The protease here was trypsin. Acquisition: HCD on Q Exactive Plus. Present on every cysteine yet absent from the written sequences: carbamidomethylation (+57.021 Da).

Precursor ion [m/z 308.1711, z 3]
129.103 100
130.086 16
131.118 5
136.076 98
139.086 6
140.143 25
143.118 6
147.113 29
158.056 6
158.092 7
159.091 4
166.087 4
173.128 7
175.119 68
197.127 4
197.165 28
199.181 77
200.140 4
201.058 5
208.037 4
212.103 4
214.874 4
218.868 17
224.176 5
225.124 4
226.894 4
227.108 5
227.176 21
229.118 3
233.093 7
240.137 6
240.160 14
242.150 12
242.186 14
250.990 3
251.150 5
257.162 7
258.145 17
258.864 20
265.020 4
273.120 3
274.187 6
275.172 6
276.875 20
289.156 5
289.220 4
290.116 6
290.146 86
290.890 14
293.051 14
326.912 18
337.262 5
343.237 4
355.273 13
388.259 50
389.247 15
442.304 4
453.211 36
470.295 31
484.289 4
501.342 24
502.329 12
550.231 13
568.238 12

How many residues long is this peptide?
7 residues long.

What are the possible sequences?
  KILDYDR (confident, 99%)

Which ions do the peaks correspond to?
136.076,imm Y
290.146,y2
175.119,y1
453.211,y3
470.295,b4
242.186,b2
355.273,b3
550.231,y4-H2O
568.238,y4
158.092,y1-NH3
227.108,y3²⁺
224.176,b2-H2O
337.262,b3-H2O
442.304,a4
273.120,y2-NH3

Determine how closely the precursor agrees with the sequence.
m/z calculated: 308.1713. Resulting error: -0.6 ppm.

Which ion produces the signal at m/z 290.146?
At m/z 290.146 the ion is y2, which denotes the last 2 residues (DR), charge 1+.

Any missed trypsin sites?
Missed after K1; count 1.

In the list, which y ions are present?
y1, y2, y3 and y4.